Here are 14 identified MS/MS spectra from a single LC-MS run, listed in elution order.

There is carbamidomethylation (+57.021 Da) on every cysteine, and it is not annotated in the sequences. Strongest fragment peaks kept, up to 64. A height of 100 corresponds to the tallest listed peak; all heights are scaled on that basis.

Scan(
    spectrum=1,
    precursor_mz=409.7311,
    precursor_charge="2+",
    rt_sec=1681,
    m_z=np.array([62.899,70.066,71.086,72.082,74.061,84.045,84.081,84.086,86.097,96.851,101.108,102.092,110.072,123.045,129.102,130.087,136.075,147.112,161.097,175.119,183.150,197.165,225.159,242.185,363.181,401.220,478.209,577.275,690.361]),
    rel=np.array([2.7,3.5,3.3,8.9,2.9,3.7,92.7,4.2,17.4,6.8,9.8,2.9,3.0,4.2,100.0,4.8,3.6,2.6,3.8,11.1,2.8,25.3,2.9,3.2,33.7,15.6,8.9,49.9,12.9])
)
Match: KIVDGMR (very strong)
Mods: none | Molecular formula: C34H63N11O10S | Calculated mass: 817.4480 Da | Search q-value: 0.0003 | Order not fixed by the main ion series: G5-M6
Assignments:
ion	m/z
y1	175.12
y3	363.18
y4	478.21
y5	577.28
y6	690.36
b2	242.19
b2-NH3	225.16
a1	101.11
p-NH3++	401.22
imm. V	72.08
imm. K-NH3	84.08
imm. L/I	86.10

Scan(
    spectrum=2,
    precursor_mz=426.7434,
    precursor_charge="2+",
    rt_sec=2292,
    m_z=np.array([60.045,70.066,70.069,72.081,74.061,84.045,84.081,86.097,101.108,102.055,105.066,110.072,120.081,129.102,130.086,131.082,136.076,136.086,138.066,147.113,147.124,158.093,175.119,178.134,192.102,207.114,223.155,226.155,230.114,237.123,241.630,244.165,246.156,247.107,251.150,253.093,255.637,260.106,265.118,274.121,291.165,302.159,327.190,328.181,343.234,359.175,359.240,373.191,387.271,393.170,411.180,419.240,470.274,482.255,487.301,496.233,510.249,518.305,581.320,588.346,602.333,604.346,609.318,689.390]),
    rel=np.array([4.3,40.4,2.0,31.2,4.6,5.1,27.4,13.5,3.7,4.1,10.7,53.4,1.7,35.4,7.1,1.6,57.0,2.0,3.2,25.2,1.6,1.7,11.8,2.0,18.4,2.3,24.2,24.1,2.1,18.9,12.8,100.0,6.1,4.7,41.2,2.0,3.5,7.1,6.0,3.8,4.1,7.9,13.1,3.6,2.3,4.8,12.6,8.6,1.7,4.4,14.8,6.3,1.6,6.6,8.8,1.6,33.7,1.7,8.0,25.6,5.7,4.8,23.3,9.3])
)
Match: HLCVVPK (very strong)
Mods: only the fixed ones | Molecular formula: C38H65N11O9S | Calculated mass: 851.4687 Da | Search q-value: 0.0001 | Order not fixed by the main ion series: H1-L2
Assignments:
ion	m/z
y1	147.11
y2	244.17
y3	343.23
y5	602.33
b2	251.15
b3	411.18
b4	510.25
b5	609.32
y1-H2O	129.10
y1-NH3	130.09
y2-H2O	226.16
b3-H2O	393.17
a2	223.16
a4	482.26
a5	581.32
internal CV	260.11
internal LC	274.12
internal CVV	359.18
internal LCV	373.19
imm. P	70.07
imm. V	72.08
imm. K-NH3	84.08
imm. L/I	86.10
imm. K	101.11
imm. H	110.07

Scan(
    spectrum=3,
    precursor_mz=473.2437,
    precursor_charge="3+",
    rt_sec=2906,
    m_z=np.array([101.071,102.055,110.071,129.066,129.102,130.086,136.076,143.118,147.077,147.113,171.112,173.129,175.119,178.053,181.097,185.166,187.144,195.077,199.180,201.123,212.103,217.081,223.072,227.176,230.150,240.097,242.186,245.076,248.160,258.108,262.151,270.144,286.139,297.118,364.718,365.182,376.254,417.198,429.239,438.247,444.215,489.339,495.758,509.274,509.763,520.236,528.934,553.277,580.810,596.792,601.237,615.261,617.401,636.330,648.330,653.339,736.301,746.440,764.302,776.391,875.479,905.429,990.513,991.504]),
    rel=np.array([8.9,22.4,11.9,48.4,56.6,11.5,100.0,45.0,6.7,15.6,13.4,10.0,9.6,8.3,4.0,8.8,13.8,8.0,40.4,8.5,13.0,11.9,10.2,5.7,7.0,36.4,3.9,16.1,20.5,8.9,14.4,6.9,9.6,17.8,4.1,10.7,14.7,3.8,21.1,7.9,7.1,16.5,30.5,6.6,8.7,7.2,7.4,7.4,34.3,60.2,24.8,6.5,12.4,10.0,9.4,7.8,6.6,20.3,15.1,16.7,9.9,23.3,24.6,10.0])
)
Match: EQGLDEEQLKTK (very strong)
Mods: none | Molecular formula: C59H100N16O24 | Calculated mass: 1416.7096 Da | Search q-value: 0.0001 | Order not fixed by the main ion series: E1-Q2, G3-L4
Assignments:
ion	m/z
y1	147.11
y2	248.16
y3	376.25
y4	489.34
y5	617.40
y6	746.44
y7	875.48
y7++	438.25
y8	990.51
y8++	495.76
y10++	580.81
b2	258.11
y1-H2O	129.10
y1-NH3	130.09
y2-H2O	230.15
y6-H2O++	364.72
y7-H2O++	429.24
y11-NH3++	636.33
b2-H2O	240.10
b3-H2O	297.12
a1	102.06
internal GLD	286.14
imm. Q	101.07
Another precursor seems to contribute: IISSIEQKEESR, charge 3, m/z 473.59; its peaks: y1 175.12, b2 227.18, y2 262.15, y4 520.24, y5 648.33, y6 776.39, y7 905.43

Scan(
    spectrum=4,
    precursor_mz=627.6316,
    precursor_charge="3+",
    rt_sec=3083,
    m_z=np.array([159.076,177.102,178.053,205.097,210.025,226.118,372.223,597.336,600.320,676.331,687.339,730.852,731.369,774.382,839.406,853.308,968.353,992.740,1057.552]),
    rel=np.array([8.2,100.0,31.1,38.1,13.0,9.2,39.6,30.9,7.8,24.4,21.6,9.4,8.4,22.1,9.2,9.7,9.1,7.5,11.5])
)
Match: GFESSSSAASNMKPQPQK (strong)
Mods: none | Molecular formula: C78H125N23O29S | Calculated mass: 1879.8734 Da | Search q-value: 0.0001 | Order not fixed by the main ion series: G1-F2, S10-K13, P14-Q15, P16-K18
Assignments:
ion	m/z
y3	372.22
y5	597.34
y9	1057.55
y11++	600.32
y13++	687.34
y14++	730.85
y15++	774.38
b2	205.10
a2	177.10
internal SA	159.08
internal PQ	226.12

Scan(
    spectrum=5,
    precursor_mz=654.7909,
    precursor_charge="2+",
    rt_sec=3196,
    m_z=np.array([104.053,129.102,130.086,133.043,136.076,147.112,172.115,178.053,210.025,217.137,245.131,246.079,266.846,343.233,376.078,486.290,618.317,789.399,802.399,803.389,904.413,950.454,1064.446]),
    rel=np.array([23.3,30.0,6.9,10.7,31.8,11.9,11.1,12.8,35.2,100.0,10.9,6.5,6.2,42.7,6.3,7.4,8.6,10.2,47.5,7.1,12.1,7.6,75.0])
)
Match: MICDCNATPVK (very strong)
Mods: only the fixed ones | Molecular formula: C52H89N15O18S3 | Calculated mass: 1307.5672 Da | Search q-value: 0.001 | Order not fixed by the main ion series: M1-I2, D4-T8, P9-V10
Assignments:
ion	m/z
y1	147.11
y3	343.23
y8	904.41
y9	1064.45
b2	245.13
y1-H2O	129.10
y1-NH3	130.09
a2	217.14
imm. M	104.05
imm. C(cam)	133.04

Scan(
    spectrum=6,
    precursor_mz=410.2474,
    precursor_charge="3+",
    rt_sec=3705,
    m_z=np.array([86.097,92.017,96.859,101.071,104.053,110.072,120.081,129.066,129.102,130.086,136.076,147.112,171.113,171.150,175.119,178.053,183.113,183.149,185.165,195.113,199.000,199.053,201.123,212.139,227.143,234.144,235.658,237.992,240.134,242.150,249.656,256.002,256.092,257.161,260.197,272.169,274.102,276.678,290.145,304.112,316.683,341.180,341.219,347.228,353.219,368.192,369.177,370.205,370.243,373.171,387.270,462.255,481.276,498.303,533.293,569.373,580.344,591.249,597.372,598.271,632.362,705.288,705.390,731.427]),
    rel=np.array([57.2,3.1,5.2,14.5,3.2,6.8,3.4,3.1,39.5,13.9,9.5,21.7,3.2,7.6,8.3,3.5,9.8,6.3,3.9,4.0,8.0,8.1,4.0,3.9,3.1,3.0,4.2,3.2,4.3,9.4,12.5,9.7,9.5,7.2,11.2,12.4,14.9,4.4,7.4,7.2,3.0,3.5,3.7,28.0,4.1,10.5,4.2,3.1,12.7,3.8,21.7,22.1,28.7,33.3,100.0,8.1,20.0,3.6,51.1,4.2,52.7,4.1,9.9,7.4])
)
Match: KQLQVVADSLK (very strong)
Mods: none | Molecular formula: C54H97N15O17 | Calculated mass: 1227.7187 Da | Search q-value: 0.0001 | Order not fixed by the main ion series: K1-Q2
Assignments:
ion	m/z
y1	147.11
y2	260.20
y3	347.23
y4	462.26
y5	533.29
y6	632.36
y6++	316.68
y7	731.43
b2	257.16
b3	370.24
b4	498.30
b4++	249.66
b5	597.37
y1-H2O	129.10
y1-NH3	130.09
b2-NH3	240.13
b2-H2O++	120.08
b3-NH3	353.22
b4-NH3	481.28
b5-NH3	580.34
a5	569.37
internal VA	171.11
internal SL-H2O	183.11
internal SL	201.12
internal QL	242.15
internal ADS-H2O	256.09
internal ADS	274.10
internal LQV	341.22
internal QLQ	370.21
internal VADS	373.17
imm. L/I	86.10
imm. Q	101.07

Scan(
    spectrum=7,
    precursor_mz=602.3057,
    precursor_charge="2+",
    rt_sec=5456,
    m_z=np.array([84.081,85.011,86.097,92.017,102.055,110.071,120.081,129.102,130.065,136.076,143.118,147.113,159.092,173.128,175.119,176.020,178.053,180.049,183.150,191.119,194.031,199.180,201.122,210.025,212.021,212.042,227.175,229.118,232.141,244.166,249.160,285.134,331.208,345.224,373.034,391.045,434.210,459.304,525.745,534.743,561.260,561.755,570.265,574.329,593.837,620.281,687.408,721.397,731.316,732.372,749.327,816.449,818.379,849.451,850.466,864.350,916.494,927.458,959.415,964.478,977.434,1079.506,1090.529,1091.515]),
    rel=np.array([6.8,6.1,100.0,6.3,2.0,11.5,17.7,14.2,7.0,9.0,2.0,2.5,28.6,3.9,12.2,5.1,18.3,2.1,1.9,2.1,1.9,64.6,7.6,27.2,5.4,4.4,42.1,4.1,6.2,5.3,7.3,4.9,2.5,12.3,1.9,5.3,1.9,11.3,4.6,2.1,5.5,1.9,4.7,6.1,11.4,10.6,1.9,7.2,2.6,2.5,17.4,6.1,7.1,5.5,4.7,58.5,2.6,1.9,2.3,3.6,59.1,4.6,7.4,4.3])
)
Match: ILIDECDIGR (very strong)
Mods: only the fixed ones | Molecular formula: C50H86N14O18S | Calculated mass: 1202.5965 Da | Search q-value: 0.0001 | Order not fixed by the main ion series: C6-D7
Assignments:
ion	m/z
y1	175.12
y2	232.14
y3	345.22
y5	620.28
y6	749.33
y7	864.35
y8	977.43
y9	1090.53
b2	227.18
y6-H2O	731.32
a2	199.18
internal ID-CO	201.12
internal ID	229.12
imm. L/I	86.10
imm. E	102.06

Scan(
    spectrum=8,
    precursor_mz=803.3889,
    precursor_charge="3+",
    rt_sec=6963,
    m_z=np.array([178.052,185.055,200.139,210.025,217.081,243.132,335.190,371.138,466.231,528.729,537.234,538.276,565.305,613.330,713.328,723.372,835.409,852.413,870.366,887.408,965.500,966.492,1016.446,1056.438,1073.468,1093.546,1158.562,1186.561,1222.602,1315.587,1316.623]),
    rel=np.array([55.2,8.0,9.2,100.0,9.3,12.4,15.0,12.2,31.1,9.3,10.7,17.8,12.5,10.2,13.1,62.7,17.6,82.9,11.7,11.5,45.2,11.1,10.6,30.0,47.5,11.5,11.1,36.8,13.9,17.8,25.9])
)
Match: QVMREQDEGLEQLEGTVMSTK (very strong)
Mods: none | Molecular formula: C98H166N28O38S2 | Calculated mass: 2407.1359 Da | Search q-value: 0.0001 | Order not fixed by the main ion series: Q1-D7, G15-T16, S19-K21
Assignments:
ion	m/z
y3	335.19
y4	466.23
y5	565.31
y7	723.37
y8	852.41
y9	965.50
y10	1093.55
y11	1222.60
b7	887.41
b8	1016.45
b9	1073.47
b9++	537.23
b10	1186.56
b11	1315.59
y10-H2O++	538.28
b7-NH3	870.37
b9-NH3	1056.44
b9-NH3++	528.73
b12-H2O++	713.33
a2	200.14
a10	1158.56
internal LE	243.13

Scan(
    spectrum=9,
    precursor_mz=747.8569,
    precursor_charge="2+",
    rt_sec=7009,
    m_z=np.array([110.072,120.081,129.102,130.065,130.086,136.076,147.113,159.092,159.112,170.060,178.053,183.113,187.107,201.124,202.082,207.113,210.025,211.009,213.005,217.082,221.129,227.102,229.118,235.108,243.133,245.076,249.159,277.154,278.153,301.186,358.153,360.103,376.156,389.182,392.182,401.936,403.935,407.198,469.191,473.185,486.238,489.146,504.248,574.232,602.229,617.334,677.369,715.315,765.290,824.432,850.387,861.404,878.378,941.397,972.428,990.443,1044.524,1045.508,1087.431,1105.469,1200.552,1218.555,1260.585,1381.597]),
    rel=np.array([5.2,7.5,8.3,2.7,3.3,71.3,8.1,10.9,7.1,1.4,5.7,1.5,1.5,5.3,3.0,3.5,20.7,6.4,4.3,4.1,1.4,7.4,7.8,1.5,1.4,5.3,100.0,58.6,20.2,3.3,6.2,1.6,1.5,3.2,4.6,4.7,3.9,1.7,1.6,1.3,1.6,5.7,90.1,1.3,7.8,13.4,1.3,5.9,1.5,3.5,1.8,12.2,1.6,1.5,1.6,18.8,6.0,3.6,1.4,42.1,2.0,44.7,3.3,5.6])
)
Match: LYLDEDELPEMK (very strong)
Mods: none | Molecular formula: C66H103N13O24S | Calculated mass: 1493.6960 Da | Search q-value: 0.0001 | Order not fixed by the main ion series: L1-Y2, D6-E7
Assignments:
ion	m/z
y1	147.11
y2	278.15
y3	407.20
y4	504.25
y5	617.33
y7	861.40
y8	990.44
y9	1105.47
y10	1218.56
b2	277.15
b7	878.38
y1-H2O	129.10
y1-NH3	130.09
y3-H2O	389.18
y4-H2O	486.24
y8-H2O	972.43
y10-H2O	1200.55
a2	249.16
a7	850.39
internal LD-CO	201.12
internal DE-CO	217.08
internal PE	227.10
internal LD	229.12
internal EL	243.13
internal DE	245.08
internal DED	360.10
internal YLD	392.18
internal LDED	473.19
internal DEDE	489.15
imm. Y	136.08

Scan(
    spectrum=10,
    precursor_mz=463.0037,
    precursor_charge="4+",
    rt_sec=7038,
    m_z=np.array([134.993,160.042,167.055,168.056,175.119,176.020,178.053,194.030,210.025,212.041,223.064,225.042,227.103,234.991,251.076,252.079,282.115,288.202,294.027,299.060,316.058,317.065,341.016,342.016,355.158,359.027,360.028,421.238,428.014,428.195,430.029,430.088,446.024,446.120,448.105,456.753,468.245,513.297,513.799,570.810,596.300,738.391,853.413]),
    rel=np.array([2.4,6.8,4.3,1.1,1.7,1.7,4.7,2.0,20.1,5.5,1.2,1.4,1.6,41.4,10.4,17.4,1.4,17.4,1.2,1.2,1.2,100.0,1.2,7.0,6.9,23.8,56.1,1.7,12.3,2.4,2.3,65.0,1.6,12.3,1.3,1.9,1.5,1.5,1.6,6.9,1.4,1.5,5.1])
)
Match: GAPEQILDLANARPDLR (strong)
Mods: none | Molecular formula: C79H133N25O26 | Calculated mass: 1847.9854 Da | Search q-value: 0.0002 | Order not fixed by the main ion series: G1-E4, Q5-I6, N11-D15
Assignments:
ion	m/z
y1	175.12
y2	288.20
y7++	421.24
y8++	456.75
y9++	513.30
y10++	570.81
b4	355.16
b6	596.30
y9++ 13C	513.80

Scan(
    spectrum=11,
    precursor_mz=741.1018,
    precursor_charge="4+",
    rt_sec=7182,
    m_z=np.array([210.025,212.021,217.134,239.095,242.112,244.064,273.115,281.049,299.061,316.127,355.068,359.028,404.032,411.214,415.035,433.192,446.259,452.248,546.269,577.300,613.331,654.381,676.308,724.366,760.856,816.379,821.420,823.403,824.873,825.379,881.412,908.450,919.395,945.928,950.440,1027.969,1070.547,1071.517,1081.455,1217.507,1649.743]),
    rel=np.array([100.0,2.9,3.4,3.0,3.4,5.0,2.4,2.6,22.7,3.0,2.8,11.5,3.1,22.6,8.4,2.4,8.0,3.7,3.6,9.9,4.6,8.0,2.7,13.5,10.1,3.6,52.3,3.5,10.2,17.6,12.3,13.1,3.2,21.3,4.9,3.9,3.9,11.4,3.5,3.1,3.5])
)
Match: (+42.01)-AQPLVKKDDDHDDELEYSPFMGIEK (strong)
Mods: acetylation on the N-terminus | Molecular formula: C130H197N31O46S | Calculated mass: 2960.3750 Da | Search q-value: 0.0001 | Order not fixed by the main ion series: A1-Q2, P3-L4, V5-E14, G22-K25
Assignments:
ion	m/z
y4	446.26
y5	577.30
y6	724.37
y7	821.42
y7++	411.21
y8	908.45
y9	1071.52
b2	242.11
b4	452.25
b14++	824.87
b15++	881.41
b16++	945.93
internal PFMG	433.19
internal PFMGI	546.27
b14++ 13C	825.38

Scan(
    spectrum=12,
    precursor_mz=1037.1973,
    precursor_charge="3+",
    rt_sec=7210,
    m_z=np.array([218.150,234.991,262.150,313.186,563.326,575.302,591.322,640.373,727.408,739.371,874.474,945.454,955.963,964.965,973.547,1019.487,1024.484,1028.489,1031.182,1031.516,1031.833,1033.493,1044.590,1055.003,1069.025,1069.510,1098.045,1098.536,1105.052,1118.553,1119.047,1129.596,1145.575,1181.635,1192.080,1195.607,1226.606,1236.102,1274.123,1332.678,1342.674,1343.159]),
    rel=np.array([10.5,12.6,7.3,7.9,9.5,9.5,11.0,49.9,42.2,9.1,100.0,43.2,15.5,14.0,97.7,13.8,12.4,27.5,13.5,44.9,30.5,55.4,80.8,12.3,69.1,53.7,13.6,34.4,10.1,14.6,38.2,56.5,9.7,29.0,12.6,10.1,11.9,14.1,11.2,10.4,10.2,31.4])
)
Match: GAALLHQEGAREVYACTTHAVFSPPAISR (strong)
Mods: only the fixed ones | Molecular formula: C136H213N41O41S | Calculated mass: 3108.5563 Da | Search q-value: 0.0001 | Order not fixed by the main ion series: G1-L4, Q7-E8, G9-V13, Y14-T18, P24-I27, S28-R29
Assignments:
ion	m/z
y2	262.15
y6	640.37
y7	727.41
y8	874.47
y9	973.55
y10	1044.59
y11	1181.64
y11++	591.32
y21++	1145.58
y23++	1274.12
y24++	1342.67
b4	313.19
b6	563.33
b13	1332.68
b18++	964.97
b19++	1033.49
b20++	1069.03
b21++	1118.55
b22++	1192.08
b14-H2O++	739.37
b18-H2O++	955.96
b19-H2O++	1024.48
b23-H2O++	1226.61
p-H2O+++	1031.18
p-NH3+++	1031.52
b21++ 13C	1119.05

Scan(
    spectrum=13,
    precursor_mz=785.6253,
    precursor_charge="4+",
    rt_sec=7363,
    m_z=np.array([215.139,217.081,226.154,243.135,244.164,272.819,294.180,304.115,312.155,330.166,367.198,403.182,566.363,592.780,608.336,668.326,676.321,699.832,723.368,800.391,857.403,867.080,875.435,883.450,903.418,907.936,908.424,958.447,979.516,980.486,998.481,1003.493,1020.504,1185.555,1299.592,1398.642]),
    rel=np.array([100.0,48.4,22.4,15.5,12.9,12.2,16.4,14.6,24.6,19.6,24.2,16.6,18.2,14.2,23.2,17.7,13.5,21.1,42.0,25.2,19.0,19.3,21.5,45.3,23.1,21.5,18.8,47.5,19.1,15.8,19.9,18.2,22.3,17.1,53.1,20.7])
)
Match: EISPDPKSPSWTTDSLVDWDSKSVDGYK (strong)
Mods: none | Molecular formula: C139H207N33O50 | Calculated mass: 3138.4670 Da | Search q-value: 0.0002 | Order not fixed by the main ion series: E1-I2, P4-W11, D14-L16, S21-K22, S23-D25, G26-K28
Assignments:
ion	m/z
y3	367.20
y6	668.33
y8	883.45
y9	998.48
y10++	592.78
y11	1299.59
y12	1398.64
y12++	699.83
y15++	857.40
y16++	907.94
y17++	958.45
b2	243.14
b3	330.17
y9-H2O	980.49
b3-H2O	312.16
b10-H2O	1020.50
a2	215.14
internal TD	217.08
internal PK	226.15
internal TDS	304.12

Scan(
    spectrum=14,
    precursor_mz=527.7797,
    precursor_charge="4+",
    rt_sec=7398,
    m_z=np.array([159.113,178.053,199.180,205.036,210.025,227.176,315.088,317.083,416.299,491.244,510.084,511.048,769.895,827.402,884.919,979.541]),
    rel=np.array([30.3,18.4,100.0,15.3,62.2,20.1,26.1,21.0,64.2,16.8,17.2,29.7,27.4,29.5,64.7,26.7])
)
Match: ILIDDCDVGKFGLMDLRK (strong)
Mods: only the fixed ones | Molecular formula: C92H154N24O28S2 | Calculated mass: 2107.0806 Da | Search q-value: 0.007 | Order not fixed by the main ion series: C6-K10, F11-D15, L16-K18
Assignments:
ion	m/z
y3	416.30
y8	979.54
y13++	769.90
y14++	827.40
y15++	884.92
b2	227.18
a2	199.18

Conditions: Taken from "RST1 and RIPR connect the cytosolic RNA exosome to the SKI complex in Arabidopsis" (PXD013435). Source organism: Arabidopsis thaliana. Experimental condition: strain: Col-0; material: flower buds. Enzyme used for proteolysis: trypsin. The instrument used was Q Exactive.